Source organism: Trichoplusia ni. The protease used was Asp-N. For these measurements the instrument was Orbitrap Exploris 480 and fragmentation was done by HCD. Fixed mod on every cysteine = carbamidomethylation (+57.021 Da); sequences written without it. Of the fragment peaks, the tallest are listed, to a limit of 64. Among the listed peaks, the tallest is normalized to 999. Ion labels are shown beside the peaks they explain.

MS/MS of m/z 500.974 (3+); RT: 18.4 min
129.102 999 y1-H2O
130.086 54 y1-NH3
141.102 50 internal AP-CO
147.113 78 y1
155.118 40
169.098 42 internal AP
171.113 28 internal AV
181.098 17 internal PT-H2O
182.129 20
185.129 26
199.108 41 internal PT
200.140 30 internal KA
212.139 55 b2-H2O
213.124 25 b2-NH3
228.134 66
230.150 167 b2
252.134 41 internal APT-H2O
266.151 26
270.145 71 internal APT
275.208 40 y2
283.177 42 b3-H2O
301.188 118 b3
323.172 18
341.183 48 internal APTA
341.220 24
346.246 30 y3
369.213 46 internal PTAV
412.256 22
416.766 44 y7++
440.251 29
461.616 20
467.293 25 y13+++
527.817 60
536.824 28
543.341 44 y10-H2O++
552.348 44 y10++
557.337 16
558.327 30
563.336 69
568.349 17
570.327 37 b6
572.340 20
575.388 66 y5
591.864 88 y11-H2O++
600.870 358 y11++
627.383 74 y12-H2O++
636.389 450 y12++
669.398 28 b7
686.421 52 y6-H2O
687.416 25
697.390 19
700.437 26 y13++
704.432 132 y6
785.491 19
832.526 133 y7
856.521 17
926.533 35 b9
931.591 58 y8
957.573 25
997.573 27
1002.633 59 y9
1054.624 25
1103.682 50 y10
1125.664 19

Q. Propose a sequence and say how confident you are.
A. TKAPTAVKETKAKK
Confidence in the match: 99%